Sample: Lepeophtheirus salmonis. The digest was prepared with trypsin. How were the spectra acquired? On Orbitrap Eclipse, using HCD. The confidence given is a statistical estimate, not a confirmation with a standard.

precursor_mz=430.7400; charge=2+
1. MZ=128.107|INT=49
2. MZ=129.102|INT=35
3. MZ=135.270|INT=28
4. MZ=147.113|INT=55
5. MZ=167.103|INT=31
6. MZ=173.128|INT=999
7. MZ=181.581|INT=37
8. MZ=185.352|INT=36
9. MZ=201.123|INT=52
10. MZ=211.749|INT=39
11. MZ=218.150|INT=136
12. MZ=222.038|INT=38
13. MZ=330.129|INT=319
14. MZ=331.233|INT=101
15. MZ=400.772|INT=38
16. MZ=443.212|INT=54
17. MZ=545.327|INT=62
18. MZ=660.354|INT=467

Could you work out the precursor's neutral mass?
859.465 Da, from (m/z − 1.00728) × 2.

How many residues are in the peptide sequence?
It has 8 residues.

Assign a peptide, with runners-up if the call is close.
1) SIDDVIAK | strong, 95%

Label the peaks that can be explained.
* 147.113 = y1
* 218.150 = y2
* 331.233 = y3
* 545.327 = y5
* 660.354 = y6
* 201.123 = b2
* 129.102 = y1-18
* 173.128 = a2
* 330.129 = int DDV
* 443.212 = int IDDV

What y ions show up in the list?
y1, y2, y3, y5 and y6.

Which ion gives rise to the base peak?
At m/z 173.128: a2, corresponding to the first 2 residues (SI), charge 1+, minus CO.

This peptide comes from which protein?
threonine--tRNA ligase (A0A0K2TU10), residues 495 to 502; number of other genes with the same peptide: 1.